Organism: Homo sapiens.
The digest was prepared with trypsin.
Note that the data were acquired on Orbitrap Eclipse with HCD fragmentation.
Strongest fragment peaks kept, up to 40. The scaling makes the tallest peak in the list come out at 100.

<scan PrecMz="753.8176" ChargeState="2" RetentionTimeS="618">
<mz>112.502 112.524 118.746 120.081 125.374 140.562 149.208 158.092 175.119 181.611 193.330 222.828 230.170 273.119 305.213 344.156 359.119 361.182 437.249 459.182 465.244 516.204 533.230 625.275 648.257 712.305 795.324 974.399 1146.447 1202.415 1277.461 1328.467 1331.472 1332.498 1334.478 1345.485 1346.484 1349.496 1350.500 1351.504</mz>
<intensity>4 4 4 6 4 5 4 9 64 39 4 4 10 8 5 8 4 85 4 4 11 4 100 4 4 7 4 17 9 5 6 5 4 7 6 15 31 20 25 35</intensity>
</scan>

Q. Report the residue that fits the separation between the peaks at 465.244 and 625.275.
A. It works out to 160.031, which fits cysteine (C) with carbamidomethylation (residue mass 160.031).

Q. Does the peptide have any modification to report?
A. Yes: a TMTpro tag on the N-terminus, carbamidomethylation on C1 and carbamidomethylation on C2.

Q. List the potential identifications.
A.
  [+304.2071]-C[+57.0215]C[+57.0215]SFDGDADR [0.99]

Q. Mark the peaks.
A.
120.08 Imm-F
158.09 y1-NH3
175.12 y1
273.12 y2-NH3
305.21 intact tag
344.16 y3-NH3
359.12 internal DGDA
361.18 y3
437.25 a1
459.18 y4-NH3
465.24 b1
516.20 y5-NH3
533.23 y5
625.28 b2
648.26 y6
712.31 b3
795.32 y7
974.40 b5
1146.45 b7

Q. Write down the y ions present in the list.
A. y1, y3, y5, y6 and y7.

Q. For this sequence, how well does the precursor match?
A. We calculate m/z 753.8173, so the error is +0.5 ppm.

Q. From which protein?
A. Phosphoacetylglucosamine mutase (PGM3, O95394), residues 272 to 281.